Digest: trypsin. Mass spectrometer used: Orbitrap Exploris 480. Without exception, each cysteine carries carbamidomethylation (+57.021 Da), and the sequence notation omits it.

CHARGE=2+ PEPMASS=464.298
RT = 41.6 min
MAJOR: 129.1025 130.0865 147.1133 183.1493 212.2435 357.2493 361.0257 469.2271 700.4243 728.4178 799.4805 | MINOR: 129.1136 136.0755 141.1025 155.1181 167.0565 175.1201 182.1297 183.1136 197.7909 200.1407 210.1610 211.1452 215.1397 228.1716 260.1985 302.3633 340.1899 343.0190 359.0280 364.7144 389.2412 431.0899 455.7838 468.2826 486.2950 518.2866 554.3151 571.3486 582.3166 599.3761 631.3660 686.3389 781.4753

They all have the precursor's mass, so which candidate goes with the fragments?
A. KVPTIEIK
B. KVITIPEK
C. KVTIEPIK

C, peptide KVTIEPIK. In terms of matched b and y ions, the counts are 7 for A, 6 for B and 10 for C.

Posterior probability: 99%
Annotated peaks: 129.10 -> y1-H2O, 130.09 -> y1-NH3, 147.11 -> y1, 210.16 -> b2-H2O, 211.15 -> b2-NH3, 228.17 -> b2, 260.20 -> y2, 340.19 -> internal IEP, 357.25 -> y3, 455.78 -> p-NH3²⁺, 468.28 -> y4-H2O, 486.30 -> y4, 554.32 -> b5-NH3, 571.35 -> b5, 599.38 -> y5, 700.42 -> y6, 781.48 -> b7, 799.48 -> y7
Another precursor seems to contribute: KAPLEELK (2+, m/z 464.28): 200.14 -> b2, 389.24 -> y3, 518.29 -> y4, 631.37 -> y5, 728.42 -> y6